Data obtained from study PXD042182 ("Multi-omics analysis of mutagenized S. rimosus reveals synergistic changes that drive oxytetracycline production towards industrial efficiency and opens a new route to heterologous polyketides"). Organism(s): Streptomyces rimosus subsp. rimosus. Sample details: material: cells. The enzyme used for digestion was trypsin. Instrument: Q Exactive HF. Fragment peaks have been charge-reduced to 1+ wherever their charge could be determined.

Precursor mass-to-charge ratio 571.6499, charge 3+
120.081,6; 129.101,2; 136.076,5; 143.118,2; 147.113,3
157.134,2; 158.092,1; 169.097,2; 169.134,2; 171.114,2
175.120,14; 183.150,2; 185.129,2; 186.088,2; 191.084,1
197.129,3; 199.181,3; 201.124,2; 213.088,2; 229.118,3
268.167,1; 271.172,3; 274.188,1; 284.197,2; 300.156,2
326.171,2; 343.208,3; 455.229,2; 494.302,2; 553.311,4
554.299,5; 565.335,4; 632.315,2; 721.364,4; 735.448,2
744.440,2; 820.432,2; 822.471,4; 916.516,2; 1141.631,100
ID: ANIGHLDVASGLASFIK
Estimated confidence: near certain, 99%
Modified residues: none
Chemical formula: C77H125N21O23
Mass error: +1.3 ppm
Matched intensity: 15%
Bonds covered: 8 of 16
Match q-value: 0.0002
Taxon: Streptomyces rimosus
Residues the ladder does not order: A1-N2, I3-D7, G11-L12, S14-I16
Peak identities:
120.081 immonium F
129.101 y1-H2O
147.113 y1
158.092 a2
186.088 b2
494.302 y4
565.335 y5
721.364 b7
735.448 y7
820.432 b8
822.471 y8